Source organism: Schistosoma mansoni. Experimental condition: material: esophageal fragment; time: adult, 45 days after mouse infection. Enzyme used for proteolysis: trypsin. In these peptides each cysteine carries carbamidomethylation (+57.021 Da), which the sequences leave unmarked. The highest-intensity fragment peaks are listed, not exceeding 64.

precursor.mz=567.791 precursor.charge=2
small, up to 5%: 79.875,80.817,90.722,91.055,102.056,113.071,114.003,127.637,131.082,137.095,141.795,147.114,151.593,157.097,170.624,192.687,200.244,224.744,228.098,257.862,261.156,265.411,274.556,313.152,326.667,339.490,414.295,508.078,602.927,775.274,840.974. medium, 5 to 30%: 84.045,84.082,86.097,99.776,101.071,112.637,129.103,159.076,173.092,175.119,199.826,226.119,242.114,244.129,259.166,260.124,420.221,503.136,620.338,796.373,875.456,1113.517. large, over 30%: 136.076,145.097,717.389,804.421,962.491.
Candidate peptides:
* TASASPSLGTSR - 99%
Formula: C45H79N15O19
Calculated monoisotopic mass: 1133.5677 Da
Intensity explained: 55%
Bonds covered: 7 of 11
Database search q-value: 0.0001
Peaks accounted for:
86.097  imm. L/I
131.082  internal-AS-28
145.097  a2
159.076  internal-AS
173.092  b2
175.119  y1
242.114  b3-18
260.124  b3
313.152  b4-18
420.221  y4
620.338  y6
717.389  y7
804.421  y8
875.456  y9
962.491  y10